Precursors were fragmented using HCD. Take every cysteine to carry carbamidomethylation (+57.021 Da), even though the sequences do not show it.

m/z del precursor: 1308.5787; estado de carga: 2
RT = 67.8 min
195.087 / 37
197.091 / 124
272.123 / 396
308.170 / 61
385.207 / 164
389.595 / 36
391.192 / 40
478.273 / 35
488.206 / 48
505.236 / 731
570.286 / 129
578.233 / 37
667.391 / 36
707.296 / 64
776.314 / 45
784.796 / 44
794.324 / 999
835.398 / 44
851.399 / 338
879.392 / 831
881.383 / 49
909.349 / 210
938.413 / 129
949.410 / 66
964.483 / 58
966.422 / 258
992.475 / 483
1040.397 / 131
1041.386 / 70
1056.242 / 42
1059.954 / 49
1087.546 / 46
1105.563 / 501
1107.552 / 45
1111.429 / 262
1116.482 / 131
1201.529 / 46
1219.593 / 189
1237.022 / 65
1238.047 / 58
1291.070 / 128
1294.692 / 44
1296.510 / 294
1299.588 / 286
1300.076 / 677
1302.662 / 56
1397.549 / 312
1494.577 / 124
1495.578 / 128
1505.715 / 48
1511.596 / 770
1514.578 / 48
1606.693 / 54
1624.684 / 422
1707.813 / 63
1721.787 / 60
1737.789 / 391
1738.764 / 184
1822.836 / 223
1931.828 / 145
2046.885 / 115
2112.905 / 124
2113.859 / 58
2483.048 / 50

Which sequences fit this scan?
{"[+42.0106]-TAGINADGHLINTGQAMDSSDNSER": 0.99}

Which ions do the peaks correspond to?
391.192 [y3]; 505.236 [y4]; 707.296 [y6]; 794.324 [y7]; 909.349 [y8]; 1040.397 [y9]; 1111.429 [y10]; 1296.510 [y12]; 1397.549 [y13]; 1511.596 [y14]; 1624.684 [y15]; 1931.828 [y18]; 966.422 [y18 2+]; 2046.885 [y19]; 1116.482 [y21 2+]; 1201.529 [y23 2+]; 272.123 [b3]; 385.207 [b4]; 570.286 [b6]; 879.392 [b9]; 992.475 [b10]; 1105.563 [b11]; 1219.593 [b12]; 1505.715 [b15]; 1707.813 [b17]; 1822.836 [b18]; 488.206 [y4-NH3]; 776.314 [y7-H2O]; 1494.577 [y14-NH3]; 1606.693 [y15-H2O]; 197.091 [b2-H2O]; 1087.546 [b11-H2O]; 851.399 [a9]; 964.483 [a10]; 1299.588 [prec-H2O 2+]; 1300.076 [prec-NH3 2+]; 195.087 [internal GH]; 308.170 [internal GHL]; 478.273 [internal HLIN]; 1495.578 [y14-NH3 13C]

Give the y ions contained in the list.
y3, y4, y6, y7, y8, y9, y10, y12, y13, y14, y15, y18, y19, y21 and y23.

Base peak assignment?
What appears at m/z 794.324 is y7, namely the last 7 residues (SSDNSER), charge 1+.